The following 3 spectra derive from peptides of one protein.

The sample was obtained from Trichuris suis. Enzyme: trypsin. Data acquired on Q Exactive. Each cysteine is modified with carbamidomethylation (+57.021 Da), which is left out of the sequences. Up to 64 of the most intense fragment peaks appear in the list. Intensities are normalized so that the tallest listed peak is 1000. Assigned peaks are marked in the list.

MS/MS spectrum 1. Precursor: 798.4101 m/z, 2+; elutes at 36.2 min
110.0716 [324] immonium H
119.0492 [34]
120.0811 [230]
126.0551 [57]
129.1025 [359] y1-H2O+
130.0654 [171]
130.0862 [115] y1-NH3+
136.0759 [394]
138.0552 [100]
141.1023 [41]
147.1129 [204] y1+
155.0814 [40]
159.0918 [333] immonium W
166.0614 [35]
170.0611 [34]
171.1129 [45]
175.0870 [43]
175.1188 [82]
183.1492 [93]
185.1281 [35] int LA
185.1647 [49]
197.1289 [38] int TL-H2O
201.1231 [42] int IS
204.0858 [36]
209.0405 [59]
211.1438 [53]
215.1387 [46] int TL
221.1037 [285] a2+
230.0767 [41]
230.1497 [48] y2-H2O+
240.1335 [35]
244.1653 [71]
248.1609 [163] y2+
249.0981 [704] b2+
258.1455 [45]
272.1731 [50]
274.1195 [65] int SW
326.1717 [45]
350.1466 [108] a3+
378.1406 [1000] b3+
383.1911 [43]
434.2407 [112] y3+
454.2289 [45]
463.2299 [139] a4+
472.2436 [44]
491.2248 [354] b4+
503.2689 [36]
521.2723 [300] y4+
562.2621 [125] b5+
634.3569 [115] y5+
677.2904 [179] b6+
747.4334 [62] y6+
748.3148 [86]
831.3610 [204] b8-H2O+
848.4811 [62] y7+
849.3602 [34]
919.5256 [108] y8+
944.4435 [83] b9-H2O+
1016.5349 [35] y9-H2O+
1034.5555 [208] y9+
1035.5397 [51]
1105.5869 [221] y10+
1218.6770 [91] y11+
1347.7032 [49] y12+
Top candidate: (pyro)-QHELADATLISWTK, probability 99%

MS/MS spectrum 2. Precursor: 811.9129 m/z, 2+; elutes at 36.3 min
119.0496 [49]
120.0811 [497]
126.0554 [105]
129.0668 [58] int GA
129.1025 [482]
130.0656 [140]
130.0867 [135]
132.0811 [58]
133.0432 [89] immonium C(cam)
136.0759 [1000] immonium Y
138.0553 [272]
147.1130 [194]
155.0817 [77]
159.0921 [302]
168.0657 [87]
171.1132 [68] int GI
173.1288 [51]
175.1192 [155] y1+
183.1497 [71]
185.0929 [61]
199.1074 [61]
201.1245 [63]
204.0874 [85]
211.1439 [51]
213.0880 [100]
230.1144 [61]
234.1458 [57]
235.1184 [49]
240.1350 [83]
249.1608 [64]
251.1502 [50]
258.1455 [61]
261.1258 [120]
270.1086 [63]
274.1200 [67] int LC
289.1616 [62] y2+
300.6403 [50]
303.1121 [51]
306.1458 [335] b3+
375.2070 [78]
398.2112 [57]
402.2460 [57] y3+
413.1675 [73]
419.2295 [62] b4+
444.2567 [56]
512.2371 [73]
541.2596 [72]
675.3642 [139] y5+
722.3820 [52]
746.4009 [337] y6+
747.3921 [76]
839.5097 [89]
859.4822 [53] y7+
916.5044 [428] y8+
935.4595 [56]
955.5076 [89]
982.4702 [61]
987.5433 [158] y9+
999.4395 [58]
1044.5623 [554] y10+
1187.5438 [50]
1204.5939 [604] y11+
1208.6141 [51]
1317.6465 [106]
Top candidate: AAYLCGAGIACLLNR, probability 99%

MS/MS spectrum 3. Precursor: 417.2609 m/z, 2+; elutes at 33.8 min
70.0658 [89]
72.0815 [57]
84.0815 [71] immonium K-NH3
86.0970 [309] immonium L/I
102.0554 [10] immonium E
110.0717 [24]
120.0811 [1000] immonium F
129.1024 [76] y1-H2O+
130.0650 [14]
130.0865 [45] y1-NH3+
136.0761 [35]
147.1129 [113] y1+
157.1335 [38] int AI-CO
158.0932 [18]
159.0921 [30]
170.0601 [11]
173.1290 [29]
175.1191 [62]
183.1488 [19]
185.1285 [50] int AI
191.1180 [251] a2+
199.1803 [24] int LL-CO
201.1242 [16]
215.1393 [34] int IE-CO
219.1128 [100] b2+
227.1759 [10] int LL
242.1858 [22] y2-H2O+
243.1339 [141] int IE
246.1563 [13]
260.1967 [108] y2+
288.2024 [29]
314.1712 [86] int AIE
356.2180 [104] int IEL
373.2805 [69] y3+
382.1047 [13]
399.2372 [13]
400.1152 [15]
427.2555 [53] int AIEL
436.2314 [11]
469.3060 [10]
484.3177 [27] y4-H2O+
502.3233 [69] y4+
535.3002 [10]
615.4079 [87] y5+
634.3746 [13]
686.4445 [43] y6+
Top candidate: FAIELLK, probability 99%

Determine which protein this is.
Phosphotransferase (M513_04903, A0A085MA80).

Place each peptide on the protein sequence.
QHELADATLISWTK (185-198), AAYLCGAGIACLLNR (413-427), FAIELLK (454-460).

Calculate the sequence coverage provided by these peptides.
They cover 7% of the protein, 36 of its 494 residues.